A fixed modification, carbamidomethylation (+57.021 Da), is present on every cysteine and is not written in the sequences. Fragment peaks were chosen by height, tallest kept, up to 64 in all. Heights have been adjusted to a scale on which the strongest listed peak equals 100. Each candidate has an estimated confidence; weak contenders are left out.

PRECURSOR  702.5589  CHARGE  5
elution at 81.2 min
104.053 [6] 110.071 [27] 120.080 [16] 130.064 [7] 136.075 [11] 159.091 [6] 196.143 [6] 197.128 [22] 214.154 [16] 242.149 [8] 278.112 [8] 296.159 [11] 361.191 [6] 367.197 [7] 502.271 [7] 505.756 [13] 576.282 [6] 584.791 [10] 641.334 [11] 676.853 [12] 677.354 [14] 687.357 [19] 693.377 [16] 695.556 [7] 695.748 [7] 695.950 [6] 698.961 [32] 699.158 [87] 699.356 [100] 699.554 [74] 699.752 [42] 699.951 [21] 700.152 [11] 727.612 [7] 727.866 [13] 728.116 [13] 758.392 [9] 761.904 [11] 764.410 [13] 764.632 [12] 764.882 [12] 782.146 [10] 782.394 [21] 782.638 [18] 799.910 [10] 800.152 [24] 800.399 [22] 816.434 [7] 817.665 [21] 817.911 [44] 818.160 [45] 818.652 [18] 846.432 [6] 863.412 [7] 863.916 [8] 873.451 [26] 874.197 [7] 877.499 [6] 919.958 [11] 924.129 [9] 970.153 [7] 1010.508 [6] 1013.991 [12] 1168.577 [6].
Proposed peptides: {"QLAAAFHEEFVVREDLMGLAIGTHGSNIQQAR": 0.90}
PTMs: none; Elemental formula: C153H242N46O47S; Matched intensity: 56%; Bond coverage: 10 of 31; Species: Homo sapiens; Order not shown by the fragments: Q1-L2, A3-H7, E8-M17, G18-L19, G22-T23, S26-I28, Q29-R32
Assigned peaks:
104.053 [6][imm(M)] 110.071 [27][imm(H)] 120.080 [16][imm(F)] 130.064 [7][n/a] 136.075 [11][n/a] 159.091 [6][n/a] 196.143 [6][n/a] 197.128 [22][n/a] 214.154 [16][a2] 242.149 [8][b2] 278.112 [8][n/a] 296.159 [11][b3-NH3] 361.191 [6][b7-H2O++] 367.197 [7][b4-NH3] 502.271 [7][y4] 505.756 [13][y9++] 576.282 [6][y11-NH3++] 584.791 [10][y11++] 641.334 [11][y12++] 676.853 [12][y13++] 677.354 [14][y13++ isotope] 687.357 [19][n/a] 693.377 [16][n/a] 695.556 [7][n/a] 695.748 [7][n/a] 695.950 [6][n/a] 698.961 [32][p-H2O^5] 699.158 [87][p-NH3^5] 699.356 [100][p-NH3^5 isotope] 699.554 [74][p-NH3^5 2nd isotope] 699.752 [42][p-NH3^5 3rd isotope] 699.951 [21][n/a] 700.152 [11][n/a] 727.612 [7][n/a] 727.866 [13][n/a] 728.116 [13][n/a] 758.392 [9][n/a] 761.904 [11][y15++] 764.410 [13][n/a] 764.632 [12][n/a] 764.882 [12][n/a] 782.146 [10][n/a] 782.394 [21][n/a] 782.638 [18][n/a] 799.910 [10][n/a] 800.152 [24][n/a] 800.399 [22][n/a] 816.434 [7][y7] 817.665 [21][n/a] 817.911 [44][n/a] 818.160 [45][n/a] 818.652 [18][n/a] 846.432 [6][n/a] 863.412 [7][b15-NH3++] 863.916 [8][b15-NH3++ isotope] 873.451 [26][y8] 874.197 [7][n/a] 877.499 [6][n/a] 919.958 [11][b16-NH3++] 924.129 [9][y25+++] 970.153 [7][n/a] 1010.508 [6][y9] 1013.991 [12][b18-NH3++] 1168.577 [6][y11].

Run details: The origin of the sample is Homo sapiens. Experimental condition: extract: whole proteome; method: triplex SILAC (light/medium/heavy), basic reversed-phase fractionation, Q Exactive; silac mix: light lenalidomide 1 uM, medium lenalidomide 10 uM, heavy DMSO; fraction: 20. The peptides come from proteins digested with trypsin. MS2 fragmentation method: HCD.